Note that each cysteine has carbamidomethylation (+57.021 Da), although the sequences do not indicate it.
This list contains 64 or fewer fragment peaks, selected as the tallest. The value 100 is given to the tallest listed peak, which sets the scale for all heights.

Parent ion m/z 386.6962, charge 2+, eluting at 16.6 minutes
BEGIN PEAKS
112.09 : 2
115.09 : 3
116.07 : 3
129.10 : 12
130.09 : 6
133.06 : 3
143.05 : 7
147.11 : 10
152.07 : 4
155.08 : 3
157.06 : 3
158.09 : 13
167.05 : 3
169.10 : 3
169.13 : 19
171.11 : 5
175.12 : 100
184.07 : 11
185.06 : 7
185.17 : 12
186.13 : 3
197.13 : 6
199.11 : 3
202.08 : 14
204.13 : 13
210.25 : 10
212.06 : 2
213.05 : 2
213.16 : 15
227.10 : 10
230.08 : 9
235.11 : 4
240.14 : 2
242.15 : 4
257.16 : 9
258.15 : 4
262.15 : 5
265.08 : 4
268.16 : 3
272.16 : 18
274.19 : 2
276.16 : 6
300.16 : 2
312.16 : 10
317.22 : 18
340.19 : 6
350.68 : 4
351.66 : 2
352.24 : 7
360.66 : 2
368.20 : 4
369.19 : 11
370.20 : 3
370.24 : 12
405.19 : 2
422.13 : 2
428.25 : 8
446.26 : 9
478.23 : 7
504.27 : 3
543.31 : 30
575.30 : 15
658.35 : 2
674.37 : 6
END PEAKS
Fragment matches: y5 = 543.31, y5 2+ = 272.16, y3 = 317.22, a2 = 202.08, y1-H2O = 129.10, y1 = 147.11, b2 = 230.08, y4 = 446.26, y4-H2O = 428.25, y1-NH3 = 130.09, EGI internal = 300.16, b2-NH3 = 213.05, b2-H2O = 212.06
Sequences that fit:
  NDPEGIK (confidence 95%)
Modified residues: none
Elemental formula: C32H53N9O13
Calculated monoisotopic mass: 771.3763 Da
Backbone bonds with an ion: 4 of 6
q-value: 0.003
Protein: E3 ubiquitin-protein ligase TTC3 (TTC3, P53804)
Location: 331-337
Species: Homo sapiens
Observed mass: 771.378 Da
Residues the ladder does not order: N1-D2, G5-I6

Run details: The analysed material came from Homo sapiens. Digestion was done with trypsin. The mass spectrometer used was LTQ Orbitrap, with HCD as the fragmentation method.